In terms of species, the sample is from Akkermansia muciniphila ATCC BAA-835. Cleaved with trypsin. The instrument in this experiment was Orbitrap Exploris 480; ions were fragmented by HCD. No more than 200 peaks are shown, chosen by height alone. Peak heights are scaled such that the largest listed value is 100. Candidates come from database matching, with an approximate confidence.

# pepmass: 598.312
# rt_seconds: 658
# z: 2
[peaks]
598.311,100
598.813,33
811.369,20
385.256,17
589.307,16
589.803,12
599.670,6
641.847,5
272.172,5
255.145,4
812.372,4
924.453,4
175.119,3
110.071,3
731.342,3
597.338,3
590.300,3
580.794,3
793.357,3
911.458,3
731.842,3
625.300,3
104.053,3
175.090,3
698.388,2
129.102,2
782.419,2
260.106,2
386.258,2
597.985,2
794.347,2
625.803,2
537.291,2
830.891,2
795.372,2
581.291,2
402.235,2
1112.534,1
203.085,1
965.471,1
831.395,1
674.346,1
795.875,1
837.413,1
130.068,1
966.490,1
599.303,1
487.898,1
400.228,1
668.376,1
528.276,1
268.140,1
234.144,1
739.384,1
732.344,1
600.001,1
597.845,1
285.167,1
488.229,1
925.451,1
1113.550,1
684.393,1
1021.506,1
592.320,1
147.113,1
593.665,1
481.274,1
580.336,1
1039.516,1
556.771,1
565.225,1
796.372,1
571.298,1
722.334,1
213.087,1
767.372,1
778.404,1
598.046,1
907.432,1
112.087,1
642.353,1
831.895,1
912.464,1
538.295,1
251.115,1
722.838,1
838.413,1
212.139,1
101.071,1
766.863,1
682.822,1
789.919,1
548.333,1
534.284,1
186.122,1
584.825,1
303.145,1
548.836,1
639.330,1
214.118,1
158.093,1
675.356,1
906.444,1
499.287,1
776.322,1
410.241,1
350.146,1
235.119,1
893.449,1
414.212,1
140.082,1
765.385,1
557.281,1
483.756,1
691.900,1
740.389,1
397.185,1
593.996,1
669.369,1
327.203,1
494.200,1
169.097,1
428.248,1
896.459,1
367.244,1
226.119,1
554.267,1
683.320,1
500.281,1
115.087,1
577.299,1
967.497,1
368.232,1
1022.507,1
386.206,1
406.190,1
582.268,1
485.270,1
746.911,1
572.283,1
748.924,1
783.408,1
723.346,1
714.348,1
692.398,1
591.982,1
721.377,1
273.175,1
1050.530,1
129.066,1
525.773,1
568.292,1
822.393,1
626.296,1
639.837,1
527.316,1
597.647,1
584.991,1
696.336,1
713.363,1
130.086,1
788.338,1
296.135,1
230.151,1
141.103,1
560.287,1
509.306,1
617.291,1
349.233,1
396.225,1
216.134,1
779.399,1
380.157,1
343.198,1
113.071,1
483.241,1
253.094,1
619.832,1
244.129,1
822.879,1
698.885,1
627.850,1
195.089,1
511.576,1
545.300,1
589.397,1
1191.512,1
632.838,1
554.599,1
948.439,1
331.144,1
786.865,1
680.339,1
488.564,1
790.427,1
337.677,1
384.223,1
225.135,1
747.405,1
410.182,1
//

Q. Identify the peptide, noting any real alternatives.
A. QRENAPDIPR (firm)

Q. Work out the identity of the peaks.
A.
a1 101.071
imm R-NH3 112.087
int AP-CO 141.103
y1-NH3 158.093
int AP 169.097
y1 175.119
int PD 213.087
y2-NH3 255.145
b2-NH3 268.140
y2 272.172
y2 isotope 273.175
b2 285.167
y3-H2O 367.244
y3-NH3 368.232
y3 385.256
y3 isotope 386.258
b3-NH3 397.185
b7++ 406.190
b3 414.212
y4 500.281
y9-NH3++ 525.773
y9++ 534.284
b5-NH3 582.268
parent-H2O++ 589.307
parent++ 598.311
parent++ isotope 598.813
y6 668.376
b6 696.336
y7-NH3 765.385
y7 782.419
b7-H2O 793.357
b7-NH3 794.347
b7 811.369
b7 isotope 812.372
y8-H2O 893.449
a8 896.459
b8-H2O 906.444
b8-NH3 907.432
y8 911.458
y8 isotope 912.464
b8 924.453
b8 isotope 925.451
b9 1021.506
b9 isotope 1022.507
y9-NH3 1050.530
Probable second peptide in the scan: MAGAPDHFQYHHQPR (3+, m/z 597.94): b2 203.085, b3 260.106, b4 331.144, y3 400.228, y4 537.291, y5 674.346, y6 837.413, y7 965.471, y8 1112.534